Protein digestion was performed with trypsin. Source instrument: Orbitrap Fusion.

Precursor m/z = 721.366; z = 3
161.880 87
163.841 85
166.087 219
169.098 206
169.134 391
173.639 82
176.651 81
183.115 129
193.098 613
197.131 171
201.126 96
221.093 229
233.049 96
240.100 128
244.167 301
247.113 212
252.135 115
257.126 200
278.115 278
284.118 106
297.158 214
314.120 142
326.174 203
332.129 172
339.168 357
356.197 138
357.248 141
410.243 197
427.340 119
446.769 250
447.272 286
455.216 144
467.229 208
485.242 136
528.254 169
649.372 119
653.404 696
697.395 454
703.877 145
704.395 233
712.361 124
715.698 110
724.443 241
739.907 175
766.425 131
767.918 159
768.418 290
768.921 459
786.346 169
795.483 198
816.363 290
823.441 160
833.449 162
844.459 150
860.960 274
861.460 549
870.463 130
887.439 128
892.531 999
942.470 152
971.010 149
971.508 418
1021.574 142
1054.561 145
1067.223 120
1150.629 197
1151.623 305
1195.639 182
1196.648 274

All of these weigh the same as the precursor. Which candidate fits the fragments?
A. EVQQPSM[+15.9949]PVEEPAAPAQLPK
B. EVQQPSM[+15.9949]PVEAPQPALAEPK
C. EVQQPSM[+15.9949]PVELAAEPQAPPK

Candidate A: EVQQPSM[+15.9949]PVEEPAAPAQLPK. How many b and y ions match? 11 for A, 5 for B and 5 for C.

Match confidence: 99%
Fragment matches: 201.126: a(2) | 244.167: y(2) | 297.158: PAQ internal | 314.120: PSM[+15.9949]-H2O internal | 326.174: PVE internal | 332.129: PSM[+15.9949] internal | 339.168: b(3)-H2O | 356.197: VQQ internal | 357.248: y(3) | 410.243: PAQL internal | 446.769: y(9)++ | 455.216: PVEE internal | 467.229: b(4)-H2O | 485.242: b(4) | 528.254: PSM[+15.9949]PV internal | 653.404: y(6) | 715.698: p-NH3+++ | 724.443: y(7) | 795.483: y(8) | 816.363: b(7) | 892.531: y(9) | 1021.574: y(10) | 1150.629: y(11)